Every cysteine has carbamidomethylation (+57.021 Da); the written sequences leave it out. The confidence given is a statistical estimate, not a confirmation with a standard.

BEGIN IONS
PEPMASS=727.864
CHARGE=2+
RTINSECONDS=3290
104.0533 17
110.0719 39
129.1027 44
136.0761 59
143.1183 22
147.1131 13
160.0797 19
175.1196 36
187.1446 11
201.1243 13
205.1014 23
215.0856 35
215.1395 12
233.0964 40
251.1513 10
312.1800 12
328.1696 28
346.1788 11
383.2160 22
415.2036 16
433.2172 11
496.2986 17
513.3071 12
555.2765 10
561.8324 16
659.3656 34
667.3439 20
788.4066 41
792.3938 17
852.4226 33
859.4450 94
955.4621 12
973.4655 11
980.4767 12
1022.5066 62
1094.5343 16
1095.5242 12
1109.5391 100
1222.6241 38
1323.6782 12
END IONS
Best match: MTLSYAEYLAHR - almost certain, 99%
Modifications: none
Chemical formula: C65H99N17O19S
Share of listed intensity explained: 75%
Bonds covered: 11 of 11
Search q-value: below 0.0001
Assigned peaks: 104.0533 (immonium M) | 110.0719 (immonium H) | 136.0761 (immonium Y) | 175.1196 (y(1)) | 187.1446 (int(TL-CO)) | 201.1243 (int(LS)) | 205.1014 (a(2)) | 215.0856 (b(2)-H2O) | 215.1395 (int(TL)) | 233.0964 (b(2)) | 312.1800 (y(2)) | 328.1696 (b(3)-H2O) | 346.1788 (b(3)) | 383.2160 (y(3)) | 415.2036 (b(4)-H2O) | 433.2172 (b(4)) | 496.2986 (y(4)) | 555.2765 (y(9)++) | 659.3656 (y(5)) | 788.4066 (y(6)) | 859.4450 (y(7)) | 1022.5066 (y(8)) | 1109.5391 (y(9)) | 1222.6241 (y(10)) | 1323.6782 (y(11))

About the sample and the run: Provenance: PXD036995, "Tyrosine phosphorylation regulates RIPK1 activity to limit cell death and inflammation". In terms of species, the sample is from Homo sapiens. The study asks how tyrosine phosphorylation of RIPK1 regulates TNF-induced cell death and inflammation. For the proteomics part, Flag-tagged human RIPK1 was overexpressed in HEK293T cells and immunoprecipitated to identify associated proteins, including candidate kinases, by LC-MS/MS of excised gel bands. Sample conditions: strain: HEK293T; material: cells; genotype: overexpression of Flag-tagged human RIPK1; treatment: anti-Flag pull-down of Flag-RIPK1; extract: anti-Flag immunoprecipitate, in-gel tryptic digest. Digest: trypsin. Recorded with HCD fragmentation (instrument: Orbitrap Fusion).